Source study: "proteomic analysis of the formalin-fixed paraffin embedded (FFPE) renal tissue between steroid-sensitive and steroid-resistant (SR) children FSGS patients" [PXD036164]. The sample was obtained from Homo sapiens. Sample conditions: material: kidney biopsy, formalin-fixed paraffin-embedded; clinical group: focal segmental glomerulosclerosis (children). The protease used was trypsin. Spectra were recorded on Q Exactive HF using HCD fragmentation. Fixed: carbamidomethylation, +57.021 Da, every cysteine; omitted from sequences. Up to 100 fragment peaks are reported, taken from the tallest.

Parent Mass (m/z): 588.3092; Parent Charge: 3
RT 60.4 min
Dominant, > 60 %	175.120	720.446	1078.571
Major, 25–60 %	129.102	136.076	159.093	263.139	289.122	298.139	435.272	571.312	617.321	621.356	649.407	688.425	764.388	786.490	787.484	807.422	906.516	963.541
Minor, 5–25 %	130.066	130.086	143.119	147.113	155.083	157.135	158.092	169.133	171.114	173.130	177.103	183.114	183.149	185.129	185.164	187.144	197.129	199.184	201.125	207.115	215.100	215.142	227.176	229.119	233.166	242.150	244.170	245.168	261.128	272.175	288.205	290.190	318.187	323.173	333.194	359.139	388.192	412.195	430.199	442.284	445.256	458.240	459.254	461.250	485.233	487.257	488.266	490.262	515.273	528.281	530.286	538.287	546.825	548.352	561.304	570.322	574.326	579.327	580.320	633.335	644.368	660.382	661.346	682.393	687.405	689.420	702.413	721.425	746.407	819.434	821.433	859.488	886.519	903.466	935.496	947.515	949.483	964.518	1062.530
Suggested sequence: GPLM[+15.9949]LSPSSLFSAFHR
Probability: 90%
Chemical formula: C80H123N21O22S
Calculated mass: 1761.8872 Da
Precursor mass error: +10.5 ppm
Intensity explained: 10%
Cleavages seen: 8 of 15
Measured neutral mass: 1761.906 Da
Residues the ladder does not order: G1-P2, L3-L5, S6-S8, S9-L10, F14-H15
Fragment annotation:
175.120 y1
617.321 y5
764.388 y6
155.083 b2
964.518 y8
158.092 y1-NH3
459.254 y3
530.286 y4
528.281 b5